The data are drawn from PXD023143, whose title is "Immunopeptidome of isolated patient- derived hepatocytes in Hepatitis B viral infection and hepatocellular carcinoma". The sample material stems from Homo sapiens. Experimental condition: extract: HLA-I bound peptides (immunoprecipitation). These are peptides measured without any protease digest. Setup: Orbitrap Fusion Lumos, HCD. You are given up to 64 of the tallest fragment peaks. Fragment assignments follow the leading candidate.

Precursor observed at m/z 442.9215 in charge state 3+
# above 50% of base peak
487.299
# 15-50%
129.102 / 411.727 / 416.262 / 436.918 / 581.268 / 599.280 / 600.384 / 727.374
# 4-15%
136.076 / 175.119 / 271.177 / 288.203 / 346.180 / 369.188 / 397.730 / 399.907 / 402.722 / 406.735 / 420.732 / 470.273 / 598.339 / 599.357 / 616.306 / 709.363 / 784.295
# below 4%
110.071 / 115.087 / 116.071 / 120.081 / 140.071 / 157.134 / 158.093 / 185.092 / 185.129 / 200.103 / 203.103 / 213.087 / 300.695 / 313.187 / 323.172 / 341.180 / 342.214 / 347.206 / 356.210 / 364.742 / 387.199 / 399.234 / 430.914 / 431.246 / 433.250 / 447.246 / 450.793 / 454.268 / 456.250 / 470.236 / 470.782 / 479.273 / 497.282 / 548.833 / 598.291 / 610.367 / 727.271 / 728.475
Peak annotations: 175.12 is y1+; 288.20 is y2+; 416.26 is y3+; 487.30 is y4+; 600.38 is y5+; 300.70 is y5++; 728.48 is y6+; 364.74 is y6++; 470.78 is y8++; 548.83 is y9++; 599.36 is y10++; 399.91 is y10+++; 387.20 is b3+; 599.28 is b5+; 727.37 is b6+; 420.73 is b7++; 456.25 is b8++; 158.09 is y1-NH3+; 271.18 is y2-NH3+; 399.23 is y3-NH3+; 470.27 is y4-NH3+; 213.09 is b2-H2O+; 369.19 is b3-H2O+; 581.27 is b5-H2O+; 709.36 is b6-H2O+; 411.73 is b7-H2O++; 447.25 is b8-H2O++; 203.10 is a2+; 436.92 is prec-H2O+++; 157.13 is LA-CO internal; 185.13 is LA internal; 200.10 is AQ internal; 313.19 is LAQ internal; 341.18 is PDK internal; 454.27 is PDKL internal; 470.24 is TRPD internal; 497.28 is RPDK internal
Rank 1: ETRPDKLAQLR (confident, 99%)
Error: +0.8 ppm; Share of listed intensity explained: 76%; Backbone bonds with an ion: 9 of 10; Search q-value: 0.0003; Organism: Homo sapiens; Order taken from the database: P4-D5